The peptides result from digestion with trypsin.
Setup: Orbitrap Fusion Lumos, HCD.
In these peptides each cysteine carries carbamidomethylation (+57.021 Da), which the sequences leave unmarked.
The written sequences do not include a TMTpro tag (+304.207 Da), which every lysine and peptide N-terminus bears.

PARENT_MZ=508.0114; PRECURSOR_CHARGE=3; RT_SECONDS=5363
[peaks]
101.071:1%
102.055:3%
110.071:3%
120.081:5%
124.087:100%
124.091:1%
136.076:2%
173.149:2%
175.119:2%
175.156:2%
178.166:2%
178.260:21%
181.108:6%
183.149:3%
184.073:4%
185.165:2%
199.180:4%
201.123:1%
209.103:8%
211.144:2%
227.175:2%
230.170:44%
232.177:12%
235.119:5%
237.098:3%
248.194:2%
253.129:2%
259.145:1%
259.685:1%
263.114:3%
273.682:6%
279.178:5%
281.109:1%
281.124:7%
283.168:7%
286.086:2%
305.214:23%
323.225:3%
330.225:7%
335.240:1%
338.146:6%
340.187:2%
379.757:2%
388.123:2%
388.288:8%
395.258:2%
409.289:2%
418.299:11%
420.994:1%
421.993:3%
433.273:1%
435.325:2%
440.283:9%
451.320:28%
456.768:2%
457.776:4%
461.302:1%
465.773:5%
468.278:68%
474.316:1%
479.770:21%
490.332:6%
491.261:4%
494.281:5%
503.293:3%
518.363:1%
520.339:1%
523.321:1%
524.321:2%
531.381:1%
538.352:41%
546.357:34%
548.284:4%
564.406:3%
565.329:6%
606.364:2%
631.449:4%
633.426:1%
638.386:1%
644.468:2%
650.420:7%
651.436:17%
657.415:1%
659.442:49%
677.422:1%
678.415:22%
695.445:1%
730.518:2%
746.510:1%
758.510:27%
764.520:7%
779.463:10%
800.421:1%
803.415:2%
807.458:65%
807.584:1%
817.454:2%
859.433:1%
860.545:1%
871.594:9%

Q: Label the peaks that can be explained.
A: 451.320 y1+ | 538.352 y2+ | 651.436 y3+ | 764.520 y4+ | 418.299 b1+ | 546.357 b2+ | 659.442 b3+ | 758.510 b4+ | 871.594 b5+ | 520.339 y2-H2O+ | 633.426 y3-H2O+ | 746.510 y4-H2O+ | 518.363 a2+ | 631.449 a3+ | 730.518 a4+ | 101.071 Q immonium | 305.214 intact tag

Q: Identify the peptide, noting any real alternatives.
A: LQLVLLSK
Reliability: firm

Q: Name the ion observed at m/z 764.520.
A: m/z 764.520 represents y4+, namely the last 4 residues (LLSK), charge 1+.